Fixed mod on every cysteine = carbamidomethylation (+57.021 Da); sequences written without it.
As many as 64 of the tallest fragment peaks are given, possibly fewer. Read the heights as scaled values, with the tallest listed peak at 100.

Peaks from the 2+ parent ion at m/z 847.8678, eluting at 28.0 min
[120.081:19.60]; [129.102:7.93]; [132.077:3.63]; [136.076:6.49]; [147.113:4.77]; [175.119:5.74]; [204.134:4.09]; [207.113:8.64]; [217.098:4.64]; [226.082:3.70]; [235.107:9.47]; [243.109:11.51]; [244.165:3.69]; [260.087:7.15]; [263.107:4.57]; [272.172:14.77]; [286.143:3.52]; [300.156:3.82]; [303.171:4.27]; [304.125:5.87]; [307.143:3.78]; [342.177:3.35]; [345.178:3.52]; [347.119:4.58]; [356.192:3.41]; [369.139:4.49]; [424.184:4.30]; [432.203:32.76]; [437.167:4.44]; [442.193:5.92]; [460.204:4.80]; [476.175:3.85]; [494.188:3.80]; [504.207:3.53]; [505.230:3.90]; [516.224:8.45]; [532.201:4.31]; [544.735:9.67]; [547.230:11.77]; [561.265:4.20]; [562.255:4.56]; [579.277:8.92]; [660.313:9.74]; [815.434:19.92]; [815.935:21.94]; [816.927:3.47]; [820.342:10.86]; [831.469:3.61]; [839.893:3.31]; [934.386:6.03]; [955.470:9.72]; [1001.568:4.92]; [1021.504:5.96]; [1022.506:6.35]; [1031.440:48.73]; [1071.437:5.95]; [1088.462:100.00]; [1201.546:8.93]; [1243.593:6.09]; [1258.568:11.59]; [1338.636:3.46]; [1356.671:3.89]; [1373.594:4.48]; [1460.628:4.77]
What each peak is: 175.119 y1; 272.172 y2; 432.203 y3; 547.230 y4; 660.313 y5; 820.342 y6; 934.386 y7; 1031.440 y8; 516.224 y8 2+; 1088.462 y9; 544.735 y9 2+; 1201.546 y10; 1258.568 y11; 1373.594 y12; 1460.628 y13; 235.107 b2; 437.167 b4; 494.188 b5; 1071.437 y9-NH3; 217.098 b2-H2O; 476.175 b5-H2O; 207.113 a2; 260.087 int(SDG); 347.119 int(SSDG); 120.081 Imm-F
Putative peptide: FSSDGLGPNCLDCPR (high)
PTMs: only the fixed ones
Calculated mass: 1693.7188 Da
Share of listed intensity explained: 62%
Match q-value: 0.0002

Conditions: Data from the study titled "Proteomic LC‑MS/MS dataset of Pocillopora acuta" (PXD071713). Derived from Pocillopora acuta. Sample details: material: whole larvae (pool of 10); time: stage 4 settler. Digest: trypsin. The instrument was Q Exactive HF, and the fragmentation method was HCD.